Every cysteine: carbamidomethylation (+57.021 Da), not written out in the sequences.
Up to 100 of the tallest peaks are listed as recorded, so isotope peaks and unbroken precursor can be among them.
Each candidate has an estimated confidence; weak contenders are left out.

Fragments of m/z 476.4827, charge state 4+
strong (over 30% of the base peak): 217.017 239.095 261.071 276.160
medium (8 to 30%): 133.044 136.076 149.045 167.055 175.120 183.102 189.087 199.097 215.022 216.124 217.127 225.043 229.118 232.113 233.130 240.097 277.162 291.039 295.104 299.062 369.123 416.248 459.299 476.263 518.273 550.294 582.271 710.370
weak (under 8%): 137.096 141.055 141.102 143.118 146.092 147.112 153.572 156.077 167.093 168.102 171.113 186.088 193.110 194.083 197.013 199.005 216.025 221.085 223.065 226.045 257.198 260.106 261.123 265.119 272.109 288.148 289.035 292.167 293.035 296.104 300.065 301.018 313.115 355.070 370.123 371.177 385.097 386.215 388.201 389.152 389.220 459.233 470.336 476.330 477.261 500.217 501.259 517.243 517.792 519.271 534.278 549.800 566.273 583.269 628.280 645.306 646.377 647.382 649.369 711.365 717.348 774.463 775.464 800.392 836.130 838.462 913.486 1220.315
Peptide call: KCVEQCPYKKPM(+15.99)YR
ID confidence: probable
Elemental formula: C82H131N23O23S3
Calculated mass: 1901.8950 Da
Mass error: +3.5 ppm
Matched intensity: 21%
Cleavages seen: 9 of 13
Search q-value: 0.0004
Protein match: Putative Nitrite oxidoreductase, beta subunit (NITMOv2_4533, A0A0K2GJX9)
Position in protein: 224-237
Precursor neutral mass: 1901.902 Da
Fragment annotation:
- 133.044: imm(C(cam))
- 136.076: imm(Y)
- 175.120: y1
- 186.088: b3-NH3 2+
- 272.109: b2-NH3
- 371.177: b3-NH3
- 388.201: b3
- 500.217: b4-NH3
- 501.259: y7 2+
- 517.243: b4
- 517.792: y8-CH4SO 2+
- 518.273: y4-CH4SO
- 549.800: y8 2+
- 582.271: y4
- 583.269: y4 iso1
- 628.280: b5-NH3
- 645.306: b5
- 710.370: y5
- 774.463: y6-CH4SO
- 775.464: y6-CH4SO iso1
- 838.462: y6

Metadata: The sample under study is from Nitrospira moscoviensis. Conditions of this sample: strain: M-1; genome: NZ_CP011801.1; material: cells; medium: NOB mineral salts medium with nitrite; setting: membrane bioreactor, steady state; extract: membrane protein fraction (DDM solubilised). Protease used: trypsin. The data come from Q Exactive.